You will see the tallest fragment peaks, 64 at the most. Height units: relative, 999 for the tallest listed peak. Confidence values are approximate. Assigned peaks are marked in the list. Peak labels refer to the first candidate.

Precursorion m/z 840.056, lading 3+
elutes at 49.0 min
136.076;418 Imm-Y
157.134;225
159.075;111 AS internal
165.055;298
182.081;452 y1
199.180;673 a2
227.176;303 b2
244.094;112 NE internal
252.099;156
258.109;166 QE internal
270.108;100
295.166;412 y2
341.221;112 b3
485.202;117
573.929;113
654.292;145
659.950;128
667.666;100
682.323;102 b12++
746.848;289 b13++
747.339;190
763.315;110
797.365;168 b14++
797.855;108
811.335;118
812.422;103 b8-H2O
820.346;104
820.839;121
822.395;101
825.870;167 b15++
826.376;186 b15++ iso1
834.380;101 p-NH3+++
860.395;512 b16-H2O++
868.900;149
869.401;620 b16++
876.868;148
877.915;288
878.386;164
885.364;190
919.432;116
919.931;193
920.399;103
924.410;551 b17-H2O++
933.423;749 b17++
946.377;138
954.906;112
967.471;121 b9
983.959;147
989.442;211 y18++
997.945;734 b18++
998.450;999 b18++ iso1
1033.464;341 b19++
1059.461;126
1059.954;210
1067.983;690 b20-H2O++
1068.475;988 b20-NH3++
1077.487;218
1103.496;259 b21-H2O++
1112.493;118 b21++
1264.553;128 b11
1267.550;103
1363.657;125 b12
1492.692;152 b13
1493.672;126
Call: LLNEASTTHHC[+57.0215]VETGSQEASAIY [0.99]
Specificity: one end was not made by the enzyme
Stretches of unproven order: E4-A5, S6-H9, H10-C11, S20-A21

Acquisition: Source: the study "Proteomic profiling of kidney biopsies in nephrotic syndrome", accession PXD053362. Source species: Homo sapiens. Kidney biopsies from children and adults with idiopathic nephrotic syndrome, classified as minimal change disease or focal segmental glomerulosclerosis across three age groups, were laser-microdissected into glomeruli and tubulointerstitium and analysed by label-free proteomics. The aim was to find proteomic patterns related to histological pattern and age. Sample conditions: material: laser-microdissected kidney biopsy tissue (FFPE); clinical group: idiopathic nephrotic syndrome. Enzyme: trypsin. Recorded with HCD fragmentation (instrument: Orbitrap Exploris 480).